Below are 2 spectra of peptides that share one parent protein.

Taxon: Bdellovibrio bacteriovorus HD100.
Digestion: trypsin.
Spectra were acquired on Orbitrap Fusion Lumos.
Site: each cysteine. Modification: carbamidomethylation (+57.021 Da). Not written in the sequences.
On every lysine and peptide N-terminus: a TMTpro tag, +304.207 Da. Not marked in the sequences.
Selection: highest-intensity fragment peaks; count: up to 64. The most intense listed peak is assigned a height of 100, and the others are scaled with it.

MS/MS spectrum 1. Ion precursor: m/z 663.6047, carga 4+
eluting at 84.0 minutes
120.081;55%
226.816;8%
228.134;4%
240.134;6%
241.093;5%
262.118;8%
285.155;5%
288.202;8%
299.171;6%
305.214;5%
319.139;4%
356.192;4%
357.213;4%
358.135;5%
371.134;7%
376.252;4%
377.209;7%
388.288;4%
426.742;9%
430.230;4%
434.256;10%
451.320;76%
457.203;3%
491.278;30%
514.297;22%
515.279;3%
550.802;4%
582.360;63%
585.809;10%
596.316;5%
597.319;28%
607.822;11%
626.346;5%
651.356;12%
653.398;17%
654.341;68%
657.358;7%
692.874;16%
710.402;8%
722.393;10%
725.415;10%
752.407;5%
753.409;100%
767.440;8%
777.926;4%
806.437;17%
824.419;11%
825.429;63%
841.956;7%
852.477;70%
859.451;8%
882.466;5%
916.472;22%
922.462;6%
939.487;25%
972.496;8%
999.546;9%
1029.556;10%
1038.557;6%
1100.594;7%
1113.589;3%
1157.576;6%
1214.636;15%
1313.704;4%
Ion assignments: y1 +K at 451.320, y2 +M at 582.360, y3 +A at 653.398, y4 +N at 767.440, y5 +D at 882.466, y6 +G at 939.487, y7 +V at 1038.557, b1 +A at 376.252, b2 +D at 491.278, b3 +Y at 654.341, b4 +V at 753.409, b5 +V at 852.477, b6 +F at 999.546, b7 +N at 1113.589, y6-NH3 at 922.462, a3 at 626.346, a4 at 725.415, FN internal at 262.118, FNG internal at 319.139, VGSL internal at 357.213, GDNA internal at 358.135, F immonium at 120.081, tag ion at 305.214
Likeliest peptide: ADYVVFNGSVGSLVGDNAMK (prob. 0.99)
Likely also present: EYIDFAGGIAVNALGHAHPELR (4+, m/z 664.36): y2 at 288.202, y4 at 514.297, b2 at 597.319, y5 at 651.356, b3 at 710.402, y6 at 722.393, b4 at 825.429, y7 at 859.451, y8 at 916.472, b5 at 972.496, y9 at 1029.556, y10 at 1100.594, b8 at 1157.576, y11 at 1214.636, y12 at 1313.704

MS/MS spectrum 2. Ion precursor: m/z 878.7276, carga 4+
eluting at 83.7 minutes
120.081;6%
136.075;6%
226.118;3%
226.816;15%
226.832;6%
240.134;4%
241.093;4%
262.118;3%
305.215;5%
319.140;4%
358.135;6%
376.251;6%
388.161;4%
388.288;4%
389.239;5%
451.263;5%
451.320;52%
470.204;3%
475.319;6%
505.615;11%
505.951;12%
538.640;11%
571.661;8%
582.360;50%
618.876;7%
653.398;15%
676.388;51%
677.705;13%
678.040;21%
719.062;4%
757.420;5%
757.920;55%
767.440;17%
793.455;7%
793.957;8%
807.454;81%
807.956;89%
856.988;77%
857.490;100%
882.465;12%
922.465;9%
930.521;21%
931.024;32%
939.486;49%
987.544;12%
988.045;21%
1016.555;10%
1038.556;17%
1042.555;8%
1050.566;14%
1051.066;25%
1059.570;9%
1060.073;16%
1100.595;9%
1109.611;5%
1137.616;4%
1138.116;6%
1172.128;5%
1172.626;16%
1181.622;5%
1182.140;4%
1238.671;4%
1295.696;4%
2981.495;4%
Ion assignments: y1 +K at 451.320, y2 +M at 582.360, y3 +A at 653.398, y4 +N at 767.440, y5 +D at 882.465, y6 +G at 939.486, y7 +V at 1038.556, y9 +SL at 1238.671, y10 +G at 1295.696, b1 +A at 376.251, b2 +V at 475.319, b6(2+) at 618.876, b7(2+) +D at 676.388, b8(2+) +Y at 757.920, b9(2+) +V at 807.454, b10(2+) +V at 856.988, b11(2+) +F at 930.521, b12(2+) +N at 987.544, b14(2+) +GS at 1059.570, b16(2+) +VG at 1137.616, y6-NH3 at 922.465, b14-H2O(2+) at 1050.566, b14-NH3(2+) at 1051.066, b15-NH3(2+) at 1100.595, b17-H2O(2+) at 1172.128, b17-NH3(2+) at 1172.626, FN internal at 262.118, FNG internal at 319.140, GDNA internal at 358.135, F immonium at 120.081, Y immonium at 136.075, tag ion at 305.215, b9(2+)+i at 807.956, b10(2+)+i at 857.490, b11(2+)+i at 931.024, b12(2+)+i at 988.045, b14(2+)+i at 1060.073, b16(2+)+i at 1138.116
Likeliest peptide: AVEEKADYVVFNGSVGSLVGDNAMK (prob. 0.99)

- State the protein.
  Copper-containing nitrite reductase (Bd2608, Q6MK08).

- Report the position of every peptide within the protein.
  AVEEKADYVVFNGSVGSLVGDNAMK (208-232), ADYVVFNGSVGSLVGDNAMK (213-232).

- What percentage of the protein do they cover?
  That is 25 of 471 residues, so 5%.